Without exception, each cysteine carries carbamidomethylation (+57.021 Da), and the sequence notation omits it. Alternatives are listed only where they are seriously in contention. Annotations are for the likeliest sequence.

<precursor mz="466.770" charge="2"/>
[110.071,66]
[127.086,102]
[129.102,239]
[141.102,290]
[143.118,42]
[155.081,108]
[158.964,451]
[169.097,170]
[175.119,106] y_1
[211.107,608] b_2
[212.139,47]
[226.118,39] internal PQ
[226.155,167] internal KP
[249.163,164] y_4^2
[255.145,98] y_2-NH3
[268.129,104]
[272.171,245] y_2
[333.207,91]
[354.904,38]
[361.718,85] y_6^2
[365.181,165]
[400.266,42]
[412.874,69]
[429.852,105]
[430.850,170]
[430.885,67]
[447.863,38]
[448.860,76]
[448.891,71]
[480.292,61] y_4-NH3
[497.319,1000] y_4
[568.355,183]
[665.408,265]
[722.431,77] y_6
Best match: (pyro)-QVPQKPPR [moderate] / (pyro)-QVPQPKPR [very weak]
The order of two neighbouring residues is in doubt.

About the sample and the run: The material is from Rattus norvegicus. The digest was prepared with trypsin.